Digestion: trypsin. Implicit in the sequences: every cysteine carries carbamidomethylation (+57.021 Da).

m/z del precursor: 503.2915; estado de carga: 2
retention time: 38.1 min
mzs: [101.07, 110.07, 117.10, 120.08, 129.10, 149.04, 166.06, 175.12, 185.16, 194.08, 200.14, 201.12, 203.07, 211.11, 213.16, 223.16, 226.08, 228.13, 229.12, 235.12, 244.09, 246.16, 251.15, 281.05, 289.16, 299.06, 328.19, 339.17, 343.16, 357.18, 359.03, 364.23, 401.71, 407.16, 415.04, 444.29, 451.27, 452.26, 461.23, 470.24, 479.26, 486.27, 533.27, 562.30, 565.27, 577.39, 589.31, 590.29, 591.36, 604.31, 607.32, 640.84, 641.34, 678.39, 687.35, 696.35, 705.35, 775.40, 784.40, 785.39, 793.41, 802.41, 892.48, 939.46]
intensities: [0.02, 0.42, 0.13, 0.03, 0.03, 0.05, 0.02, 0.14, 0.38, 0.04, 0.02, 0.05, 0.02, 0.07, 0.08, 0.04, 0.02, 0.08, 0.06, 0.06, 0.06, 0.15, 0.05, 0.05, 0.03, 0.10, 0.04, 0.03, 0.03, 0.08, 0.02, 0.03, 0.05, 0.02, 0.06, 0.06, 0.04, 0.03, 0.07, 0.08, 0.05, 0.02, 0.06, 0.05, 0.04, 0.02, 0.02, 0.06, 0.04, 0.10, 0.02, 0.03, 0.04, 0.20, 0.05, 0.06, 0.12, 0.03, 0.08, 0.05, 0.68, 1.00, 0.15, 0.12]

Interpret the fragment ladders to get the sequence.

Converting the precursor at m/z 503.2915 (2+) to neutral mass gives 1004.568 Da.

With water plus a proton (19.018) as the starting point, the y ladder from the C-terminus reads:
y1 175.12: +156.10 = R
y(n) 444.29: +269.17 = a gap that could be L/I + R
y(n) 591.36: +147.07 = F
y(n) 678.39: +87.03 = S
y(n) 793.41: +115.02 = D
y(n) 892.48: +99.07 = V
Difference between MH+ and the last y ion: 113.10 = L/I

b series, N-terminal end first, starting from the mass of a proton (1.007):
b2 213.16: +212.15 = a gap that could be L/I + V
b3 328.19: +115.03 = D
b5 562.30: +234.11 = a gap that could be A + Y, or F + S, or H + P

Sequence with mass gaps: LVDSF[269.17]R. I and L are not distinguished.

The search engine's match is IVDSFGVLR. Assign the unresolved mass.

269.17 Da is GVL, whose residues add up to 269.174.
Its calculated mass is 1004.565 Da, and the precursor gives 1004.568.

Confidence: 99%
Annotation:
  793.41 y7
  185.16 a2
  678.39 y6
  892.48 y8
  175.12 y1
  213.16 b2
  444.29 y4
  562.30 b5
  328.19 b3
  591.36 y5
  120.08 imm(F)
  775.40 y7-H2O
  407.16 int DSFG